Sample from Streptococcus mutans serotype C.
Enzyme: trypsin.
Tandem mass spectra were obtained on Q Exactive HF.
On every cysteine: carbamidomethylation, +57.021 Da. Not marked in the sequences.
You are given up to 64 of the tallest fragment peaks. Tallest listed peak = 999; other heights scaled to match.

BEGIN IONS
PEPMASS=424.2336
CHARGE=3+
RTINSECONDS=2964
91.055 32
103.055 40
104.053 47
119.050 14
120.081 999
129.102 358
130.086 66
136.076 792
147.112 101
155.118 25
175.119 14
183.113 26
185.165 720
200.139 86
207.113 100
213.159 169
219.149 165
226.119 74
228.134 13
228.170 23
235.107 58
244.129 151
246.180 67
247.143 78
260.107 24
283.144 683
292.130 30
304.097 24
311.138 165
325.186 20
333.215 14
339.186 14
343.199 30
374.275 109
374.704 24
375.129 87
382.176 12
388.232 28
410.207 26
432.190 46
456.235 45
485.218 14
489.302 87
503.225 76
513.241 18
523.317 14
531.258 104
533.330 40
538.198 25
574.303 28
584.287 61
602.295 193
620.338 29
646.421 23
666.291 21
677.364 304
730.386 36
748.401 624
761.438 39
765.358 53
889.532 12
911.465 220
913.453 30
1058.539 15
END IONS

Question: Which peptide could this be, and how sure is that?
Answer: LVFYAGMDKVK - 99%

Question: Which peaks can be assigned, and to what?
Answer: y1 +K (147.112) | y2 +V (246.180) | y3 +K (374.275) | y4 +D (489.302) | y5 +M (620.338) | y6 +G (677.364) | y6²⁺ (339.186) | y7 +A (748.401) | y7²⁺ (374.704) | y8 +Y (911.465) | y8²⁺ (456.235) | y9 +F (1058.539) | b2 +LV (213.159) | y1-H2O (129.102) | y1-NH3 (130.086) | y2-H2O (228.170) | y7-H2O (730.386) | a2 (185.165) | internal YA-CO (207.113) | internal VF-CO (219.149) | internal YA (235.107) | internal DK (244.129) | internal VF (247.143) | internal AGM (260.107) | internal FY-CO (283.144) | internal YAG (292.130) | internal GMD (304.097) | internal FY (311.138) | internal DKV (343.199) | internal FYA (382.176) | internal VFY (410.207) | internal GMDK (432.190) | immonium M (104.053) | immonium F (120.081) | immonium Y (136.076)

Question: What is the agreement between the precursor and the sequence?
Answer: The m/z calculates to 424.2337, so the error is -0.1 ppm.